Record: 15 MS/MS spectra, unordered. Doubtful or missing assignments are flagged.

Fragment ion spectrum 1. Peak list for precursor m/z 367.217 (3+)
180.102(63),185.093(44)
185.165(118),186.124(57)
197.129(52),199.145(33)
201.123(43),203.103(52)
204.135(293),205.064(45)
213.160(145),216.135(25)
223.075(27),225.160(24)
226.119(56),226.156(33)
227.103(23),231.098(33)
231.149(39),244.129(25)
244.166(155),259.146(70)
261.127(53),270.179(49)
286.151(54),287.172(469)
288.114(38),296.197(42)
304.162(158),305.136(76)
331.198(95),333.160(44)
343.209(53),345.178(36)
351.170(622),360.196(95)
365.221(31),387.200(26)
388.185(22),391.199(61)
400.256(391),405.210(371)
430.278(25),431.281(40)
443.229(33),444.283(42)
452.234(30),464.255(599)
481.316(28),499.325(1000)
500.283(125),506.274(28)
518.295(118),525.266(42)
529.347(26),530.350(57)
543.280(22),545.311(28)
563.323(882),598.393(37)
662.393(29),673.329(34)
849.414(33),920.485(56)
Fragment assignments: 216.135 b2 | 226.156 y2-18 | 244.166 y2 | 270.179 y5-18(2+) | 331.198 y3 | 345.178 b3 | 444.283 y4 | 525.266 b5-18 | 543.280 b5
Peptide: KSEPTIISPK [90%]

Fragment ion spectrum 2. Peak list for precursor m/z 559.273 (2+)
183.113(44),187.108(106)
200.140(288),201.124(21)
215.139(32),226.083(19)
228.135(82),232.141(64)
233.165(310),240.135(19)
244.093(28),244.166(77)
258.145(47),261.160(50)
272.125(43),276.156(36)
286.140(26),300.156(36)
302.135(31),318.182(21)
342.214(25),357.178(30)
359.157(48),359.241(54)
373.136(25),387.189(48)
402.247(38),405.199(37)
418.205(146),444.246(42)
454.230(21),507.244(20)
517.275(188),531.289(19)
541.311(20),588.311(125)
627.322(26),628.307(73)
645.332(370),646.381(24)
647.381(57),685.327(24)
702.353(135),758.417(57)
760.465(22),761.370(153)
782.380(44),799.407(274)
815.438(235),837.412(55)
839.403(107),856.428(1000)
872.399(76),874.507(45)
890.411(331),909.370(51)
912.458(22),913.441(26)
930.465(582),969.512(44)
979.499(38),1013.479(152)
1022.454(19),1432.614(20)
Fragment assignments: 200.140 a2 | 228.135 b2 | 258.145 y2-18 | 276.156 y2 | 357.178 b3 | 387.189 y3-18 | 405.199 y3 | 761.370 y6 | 872.399 y7-18 | 890.411 y7
Peptide: NLENEIEEK [98%]

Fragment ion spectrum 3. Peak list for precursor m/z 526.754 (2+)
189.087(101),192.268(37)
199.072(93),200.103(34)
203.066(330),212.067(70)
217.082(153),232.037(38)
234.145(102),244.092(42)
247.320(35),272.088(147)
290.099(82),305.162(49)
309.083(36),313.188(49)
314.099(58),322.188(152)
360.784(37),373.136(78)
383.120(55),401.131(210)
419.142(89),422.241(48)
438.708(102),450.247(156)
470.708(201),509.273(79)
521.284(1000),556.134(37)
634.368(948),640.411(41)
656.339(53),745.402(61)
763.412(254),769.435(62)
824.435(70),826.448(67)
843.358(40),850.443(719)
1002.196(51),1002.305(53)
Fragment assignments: 189.087 internal SE-28 | 199.072 internal SE-18 | 200.103 internal AQ | 203.066 b2 | 217.082 internal SE | 272.088 b3-18 | 290.099 b3 | 305.162 y2-17 | 313.188 internal IAQ | 322.188 y2 | 401.131 b4-18 | 419.142 b4 | 450.247 y3 | 521.284 y4 | 634.368 y5 | 745.402 y6-18 | 763.412 y6 | 850.443 y7
Peptide: SDSEIAQFR [99%]

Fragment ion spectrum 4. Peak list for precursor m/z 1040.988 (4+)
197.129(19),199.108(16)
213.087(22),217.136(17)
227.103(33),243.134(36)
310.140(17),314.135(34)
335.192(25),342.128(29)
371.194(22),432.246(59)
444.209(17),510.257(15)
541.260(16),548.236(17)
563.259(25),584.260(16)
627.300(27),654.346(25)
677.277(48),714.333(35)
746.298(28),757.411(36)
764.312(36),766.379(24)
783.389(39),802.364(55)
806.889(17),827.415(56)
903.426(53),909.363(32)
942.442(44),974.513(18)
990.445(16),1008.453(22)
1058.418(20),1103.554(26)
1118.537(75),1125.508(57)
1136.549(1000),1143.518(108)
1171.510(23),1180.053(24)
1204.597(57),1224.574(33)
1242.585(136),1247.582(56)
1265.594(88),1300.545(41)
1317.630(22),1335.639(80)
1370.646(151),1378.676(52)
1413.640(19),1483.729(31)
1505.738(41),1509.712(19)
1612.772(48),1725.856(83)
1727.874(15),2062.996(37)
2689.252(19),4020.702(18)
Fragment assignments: 199.108 internal PE-28 | 213.087 internal PD | 227.103 internal PE | 243.134 internal IE | 310.140 internal PPD | 314.135 internal PES | 335.192 y3 | 342.128 internal PED | 371.194 internal QIE | 444.209 internal DTVQ | 510.257 internal PPDLS | 541.260 b5 | 548.236 internal PESSF | 563.259 b11-18(2+) | 584.260 internal PEDIE | 627.300 y5 | 654.346 b6 | 677.277 internal PESSFE | 714.333 y6 | 783.389 b7 | 806.889 b15(2+) | 827.415 y7 | 942.442 y8 | 1118.537 y10-18 | 1125.508 b11-18 | 1136.549 y10 | 1143.518 b11 | 1224.574 b12-18 | 1242.585 b12 | 1247.582 y11-18 | 1265.594 y11 | 1370.646 b13 | 1378.676 y12 | 1483.729 b14 | 1509.712 y13 | 1612.772 b15 | 1725.856 b16
Peptide: KAPEDIEGSDTVQIELPESSFESYMLEPPDLSYETSK [99%]

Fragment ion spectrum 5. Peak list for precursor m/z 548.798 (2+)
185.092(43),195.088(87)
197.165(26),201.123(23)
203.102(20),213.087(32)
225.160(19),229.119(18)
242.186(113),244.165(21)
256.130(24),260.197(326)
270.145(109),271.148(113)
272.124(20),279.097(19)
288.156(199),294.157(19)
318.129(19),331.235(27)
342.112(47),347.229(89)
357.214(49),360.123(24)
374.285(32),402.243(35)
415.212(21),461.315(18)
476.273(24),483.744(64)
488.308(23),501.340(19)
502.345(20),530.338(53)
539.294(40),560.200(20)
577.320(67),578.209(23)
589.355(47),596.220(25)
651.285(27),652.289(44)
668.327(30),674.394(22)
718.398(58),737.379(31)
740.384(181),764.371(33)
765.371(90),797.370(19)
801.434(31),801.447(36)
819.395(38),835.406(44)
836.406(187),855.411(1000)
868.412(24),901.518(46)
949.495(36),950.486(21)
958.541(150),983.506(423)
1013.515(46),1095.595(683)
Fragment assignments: 201.123 internal SL | 225.160 b2-17 | 242.186 b2 | 260.197 y2 | 279.097 internal DY | 318.129 internal TES | 347.229 y3 | 357.214 b3 | 476.273 y4 | 483.744 y8-17(2+) | 577.320 y5 | 740.384 y6 | 819.395 b7-18 | 855.411 y7 | 950.486 b8 | 983.506 y8
Peptide: LKDYTESLK [99%]

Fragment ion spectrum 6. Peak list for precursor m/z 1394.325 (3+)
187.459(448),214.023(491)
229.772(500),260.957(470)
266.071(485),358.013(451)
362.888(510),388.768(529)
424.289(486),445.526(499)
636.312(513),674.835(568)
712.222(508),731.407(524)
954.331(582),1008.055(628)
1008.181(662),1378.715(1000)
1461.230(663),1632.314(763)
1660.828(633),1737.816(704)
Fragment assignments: 731.407 y6 | 1660.828 y15
Peptide: MQSDTQEVNDITTLATLHYNGSTPADAFEAEVTNILDR [60%]

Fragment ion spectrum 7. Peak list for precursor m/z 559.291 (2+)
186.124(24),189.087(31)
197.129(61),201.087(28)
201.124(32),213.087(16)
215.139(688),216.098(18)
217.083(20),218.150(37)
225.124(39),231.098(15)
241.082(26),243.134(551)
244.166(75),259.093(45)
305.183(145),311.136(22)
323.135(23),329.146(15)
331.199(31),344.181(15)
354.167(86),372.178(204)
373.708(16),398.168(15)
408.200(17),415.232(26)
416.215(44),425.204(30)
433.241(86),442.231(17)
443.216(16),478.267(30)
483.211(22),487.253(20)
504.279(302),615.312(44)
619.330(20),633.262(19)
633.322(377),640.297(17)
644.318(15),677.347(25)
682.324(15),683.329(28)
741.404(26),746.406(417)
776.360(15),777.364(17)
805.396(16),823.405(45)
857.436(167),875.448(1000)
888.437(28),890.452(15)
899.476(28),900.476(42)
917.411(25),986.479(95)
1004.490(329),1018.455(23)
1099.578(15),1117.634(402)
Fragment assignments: 201.087 internal EA | 201.124 y2-17 | 215.139 a2 | 216.098 internal QS | 218.150 y2 | 225.124 b2-18 | 231.098 internal EE-28 | 241.082 internal EE-18 | 243.134 b2 | 259.093 internal EE | 305.183 y3 | 311.136 internal EAQ-18 | 329.146 internal EAQ | 344.181 a3 | 354.167 b3-18 | 372.178 b3 | 373.708 y7(2+) | 415.232 y4-18 | 416.215 y4-17 | 433.241 y4 | 442.231 internal LEAQ | 443.216 internal ELEA | 487.253 y5-17 | 504.279 y5 | 615.312 y6-18 | 633.322 y6 | 746.406 y7 | 857.436 y8-18 | 875.448 y8 | 986.479 y9-18 | 1004.490 y9
Peptide: LEELEAQSAK [99%]

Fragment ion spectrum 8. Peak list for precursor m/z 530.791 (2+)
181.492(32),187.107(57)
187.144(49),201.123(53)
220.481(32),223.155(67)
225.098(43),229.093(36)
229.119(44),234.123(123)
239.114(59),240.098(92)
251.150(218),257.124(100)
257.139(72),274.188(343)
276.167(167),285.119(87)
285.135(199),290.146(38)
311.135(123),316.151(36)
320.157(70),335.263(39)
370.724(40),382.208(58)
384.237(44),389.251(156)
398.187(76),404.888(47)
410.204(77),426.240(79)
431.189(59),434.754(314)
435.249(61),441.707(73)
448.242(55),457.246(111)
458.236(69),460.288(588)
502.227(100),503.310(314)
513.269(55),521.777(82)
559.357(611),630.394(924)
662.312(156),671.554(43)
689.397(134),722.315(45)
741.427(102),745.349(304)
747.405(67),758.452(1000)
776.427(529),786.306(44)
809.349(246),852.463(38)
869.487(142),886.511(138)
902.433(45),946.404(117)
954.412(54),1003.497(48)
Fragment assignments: 257.124 internal QQ | 276.167 y2 | 285.119 b3-18 | 370.724 y7-18(2+) | 389.251 y3 | 431.189 b4 | 434.754 y8-18(2+) | 435.249 y8-17(2+) | 460.288 y4 | 502.227 b5 | 559.357 y5 | 630.394 y6 | 741.427 y7-17 | 758.452 y7 | 869.487 y8-17 | 886.511 y8
Peptide: SSQQAVAITR [99%]

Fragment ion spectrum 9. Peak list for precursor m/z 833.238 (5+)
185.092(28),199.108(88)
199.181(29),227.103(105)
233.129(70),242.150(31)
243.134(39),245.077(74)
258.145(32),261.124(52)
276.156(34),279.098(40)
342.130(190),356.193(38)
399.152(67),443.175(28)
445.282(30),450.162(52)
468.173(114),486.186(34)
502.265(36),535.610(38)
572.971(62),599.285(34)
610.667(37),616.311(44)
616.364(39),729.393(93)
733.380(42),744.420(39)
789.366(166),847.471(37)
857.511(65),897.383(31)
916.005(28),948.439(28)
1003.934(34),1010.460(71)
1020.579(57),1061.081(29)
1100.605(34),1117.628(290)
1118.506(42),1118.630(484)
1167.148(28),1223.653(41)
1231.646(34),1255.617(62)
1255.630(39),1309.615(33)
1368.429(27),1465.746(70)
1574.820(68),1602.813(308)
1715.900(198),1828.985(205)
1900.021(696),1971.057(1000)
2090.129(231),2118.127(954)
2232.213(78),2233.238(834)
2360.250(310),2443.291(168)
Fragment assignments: 199.108 internal TP | 227.103 internal PE | 233.129 internal PY-28 | 242.150 internal QL | 243.134 internal IE | 245.077 internal ED | 258.145 y2-18 | 261.124 internal PY | 276.156 y2 | 342.130 internal PED | 356.193 internal LQN | 399.152 internal PEDG | 443.175 internal TPED | 486.186 internal PEDGS | 502.265 internal PYLQ | 616.311 internal PYLQN | 616.364 y5 | 729.393 internal PYLQNL | 733.380 b13(2+) | 744.420 y6 | 789.366 b7 | 857.511 y7 | 1020.579 y8 | 1100.605 y9-17 | 1117.628 y9 | 1255.617 b11 | 1465.746 b13 | 1574.820 a14 | 1602.813 b14 | 1715.900 b15 | 1828.985 b16 | 1900.021 b17 | 1971.057 b18 | 2090.129 a19 | 2118.127 b19 | 2360.250 b21 | 2443.291 b22-18
Peptide: LASDHQHPQLQPIHILAAFIETPEDGSVPYLQNLIEK [90%]

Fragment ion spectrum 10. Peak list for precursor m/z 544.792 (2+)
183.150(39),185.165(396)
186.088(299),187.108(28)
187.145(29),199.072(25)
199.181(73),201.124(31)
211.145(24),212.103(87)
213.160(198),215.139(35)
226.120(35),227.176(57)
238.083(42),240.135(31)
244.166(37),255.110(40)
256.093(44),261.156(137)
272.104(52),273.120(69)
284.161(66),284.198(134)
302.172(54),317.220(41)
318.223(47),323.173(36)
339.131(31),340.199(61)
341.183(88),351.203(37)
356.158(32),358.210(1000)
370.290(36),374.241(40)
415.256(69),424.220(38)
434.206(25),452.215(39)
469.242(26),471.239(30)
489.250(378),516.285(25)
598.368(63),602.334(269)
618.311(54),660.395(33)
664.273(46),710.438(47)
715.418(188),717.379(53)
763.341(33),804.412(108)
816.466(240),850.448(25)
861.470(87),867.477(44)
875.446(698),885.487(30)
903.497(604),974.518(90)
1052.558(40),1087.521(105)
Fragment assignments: 186.088 b2 | 187.145 internal TL-28 | 199.181 internal LL-28 | 212.103 internal PN | 215.139 internal TL | 227.176 internal LL | 255.110 b3-18 | 256.093 b3-17 | 261.156 y2 | 273.120 b3 | 284.161 internal STL-18 | 302.172 internal STL | 340.199 y3-18 | 341.183 y3-17 | 356.158 b4-18 | 358.210 y3 | 415.256 internal STLL | 469.242 b5-18 | 471.239 y4-18 | 489.250 y4 | 516.285 y9(2+) | 602.334 y5 | 715.418 y6 | 816.466 y7 | 885.487 y8-18 | 903.497 y8
Peptide: GQSTLLMPNK [99%]

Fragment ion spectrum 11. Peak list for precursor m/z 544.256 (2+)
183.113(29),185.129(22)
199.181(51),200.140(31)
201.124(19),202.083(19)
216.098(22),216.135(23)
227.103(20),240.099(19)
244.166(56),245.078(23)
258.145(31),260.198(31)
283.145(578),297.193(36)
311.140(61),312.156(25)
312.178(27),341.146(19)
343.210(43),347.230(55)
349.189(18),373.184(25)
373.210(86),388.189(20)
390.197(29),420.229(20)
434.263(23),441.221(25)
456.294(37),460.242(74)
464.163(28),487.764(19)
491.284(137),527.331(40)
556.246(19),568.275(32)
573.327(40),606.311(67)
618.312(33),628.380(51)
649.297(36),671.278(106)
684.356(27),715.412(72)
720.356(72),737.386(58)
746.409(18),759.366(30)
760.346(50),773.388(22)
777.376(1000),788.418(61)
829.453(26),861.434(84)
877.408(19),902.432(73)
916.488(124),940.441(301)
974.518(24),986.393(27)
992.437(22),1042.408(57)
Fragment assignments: 183.113 internal SL-18 | 201.124 internal SL | 260.198 y2 | 283.145 a2 | 311.140 b2 | 347.230 y3 | 434.263 y4 | 491.284 y5 | 606.311 y6 | 720.356 y7 | 759.366 y8-18 | 760.346 y8-17 | 777.376 y8 | 940.441 y9
Peptide: FYGNDGSSLK [99%]

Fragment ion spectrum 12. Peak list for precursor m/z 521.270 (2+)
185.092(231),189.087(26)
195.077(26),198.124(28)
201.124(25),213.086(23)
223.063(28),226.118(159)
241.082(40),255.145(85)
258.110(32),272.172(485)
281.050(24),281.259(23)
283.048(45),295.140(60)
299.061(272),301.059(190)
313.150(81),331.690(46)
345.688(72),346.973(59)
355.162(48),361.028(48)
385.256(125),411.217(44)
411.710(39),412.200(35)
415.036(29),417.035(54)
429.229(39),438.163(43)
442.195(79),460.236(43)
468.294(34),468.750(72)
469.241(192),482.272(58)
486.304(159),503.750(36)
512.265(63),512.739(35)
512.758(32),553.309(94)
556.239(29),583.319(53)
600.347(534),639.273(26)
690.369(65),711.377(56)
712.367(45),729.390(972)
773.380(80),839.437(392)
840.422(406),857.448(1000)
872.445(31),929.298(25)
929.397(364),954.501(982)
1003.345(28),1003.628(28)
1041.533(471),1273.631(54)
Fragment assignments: 185.092 b2 | 198.124 internal PQ-28 | 226.118 internal PQ | 255.145 y2-17 | 258.110 internal QE | 272.172 y2 | 295.140 b3-18 | 313.150 b3 | 355.162 internal PQE | 385.256 y3 | 429.229 y7(2+) | 442.195 b4 | 468.294 y4-18 | 468.750 y8-18(2+) | 469.241 y8-17(2+) | 486.304 y4 | 512.265 prec-18(2+) | 512.758 prec-17(2+) | 556.239 b5 | 583.319 y5-17 | 600.347 y5 | 639.273 b6-18 | 711.377 y6-18 | 712.367 y6-17 | 729.390 y6 | 839.437 y7-18 | 840.422 y7-17 | 857.448 y7 | 954.501 y8 | 1041.533 prec
Peptide: SPQENTLPR [99%]

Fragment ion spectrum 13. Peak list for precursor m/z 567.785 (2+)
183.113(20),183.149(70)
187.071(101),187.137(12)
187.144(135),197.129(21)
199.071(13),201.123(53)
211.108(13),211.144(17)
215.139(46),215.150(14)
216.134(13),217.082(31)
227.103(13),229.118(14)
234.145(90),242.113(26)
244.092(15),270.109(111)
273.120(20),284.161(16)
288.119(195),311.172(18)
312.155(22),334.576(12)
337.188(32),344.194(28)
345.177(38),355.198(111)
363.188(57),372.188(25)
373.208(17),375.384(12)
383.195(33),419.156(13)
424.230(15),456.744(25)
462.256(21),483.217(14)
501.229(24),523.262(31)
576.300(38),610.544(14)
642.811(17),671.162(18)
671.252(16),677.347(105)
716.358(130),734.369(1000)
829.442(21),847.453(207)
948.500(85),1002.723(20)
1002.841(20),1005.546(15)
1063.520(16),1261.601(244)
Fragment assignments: 187.071 b2 | 187.144 internal TI-28 | 197.129 internal TI-18 | 199.071 internal DT-18 | 201.123 internal VE-28 | 211.108 internal VE-18 | 215.139 internal TI | 216.134 y2-18 | 217.082 internal DT | 229.118 internal VE | 234.145 y2 | 270.109 b3-18 | 273.120 internal GTN | 288.119 b3 | 345.177 y3-18 | 363.188 y3 | 372.188 internal GTNV | 373.208 internal TIGT | 383.195 b4-18 | 424.230 y8(2+) | 462.256 y4 | 523.262 y10-18(2+) | 576.300 y5 | 677.347 y6 | 716.358 y7-18 | 734.369 y7 | 829.442 y8-18 | 847.453 y8 | 948.500 y9 | 1063.520 y10
Peptide: ADTIGTNVESK [99%]

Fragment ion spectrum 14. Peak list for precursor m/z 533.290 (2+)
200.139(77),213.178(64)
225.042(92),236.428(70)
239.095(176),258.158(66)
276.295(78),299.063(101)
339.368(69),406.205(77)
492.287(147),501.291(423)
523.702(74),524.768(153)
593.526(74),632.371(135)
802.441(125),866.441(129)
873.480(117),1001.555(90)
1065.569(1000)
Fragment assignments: 200.139 b2 | 406.205 y4 | 501.291 prec-64(2+) | 524.768 prec-17(2+) | 632.371 y6 | 802.441 y8-64 | 866.441 y8 | 873.480 y9-64 | 1065.569 prec
Peptide: KASM[Oxidation]IISGSR [90%]

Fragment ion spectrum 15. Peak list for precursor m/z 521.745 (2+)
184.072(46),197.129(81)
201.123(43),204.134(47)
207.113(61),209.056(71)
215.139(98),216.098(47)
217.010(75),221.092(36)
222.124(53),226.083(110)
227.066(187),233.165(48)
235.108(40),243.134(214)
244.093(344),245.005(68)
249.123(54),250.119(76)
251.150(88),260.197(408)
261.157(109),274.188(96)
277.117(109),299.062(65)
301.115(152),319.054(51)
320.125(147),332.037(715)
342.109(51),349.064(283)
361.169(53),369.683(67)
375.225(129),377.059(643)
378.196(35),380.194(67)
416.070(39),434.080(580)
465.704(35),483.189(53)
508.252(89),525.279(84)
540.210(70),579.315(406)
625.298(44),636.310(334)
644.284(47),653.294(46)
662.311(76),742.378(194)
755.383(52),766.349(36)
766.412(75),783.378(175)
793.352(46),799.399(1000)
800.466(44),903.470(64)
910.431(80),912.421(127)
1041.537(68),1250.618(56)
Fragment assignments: 216.098 a2 | 226.083 b2-18 | 227.066 b2-17 | 244.093 b2 | 260.197 y2 | 301.115 b3 | 320.125 internal GFD | 375.225 y3 | 483.189 internal YGFD | 579.315 y5 | 742.378 y6 | 799.399 y7 | 910.431 y8-17
Peptide: DQGYGFDIK [99%]

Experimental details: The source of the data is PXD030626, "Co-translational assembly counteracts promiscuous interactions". The sample was taken from Saccharomyces cerevisiae. The peptides result from digestion with trypsin. For these measurements the instrument was Orbitrap Fusion Lumos. The peak lists were processed by MaxQuant, which moves fragments of known charge to their 1+ m/z.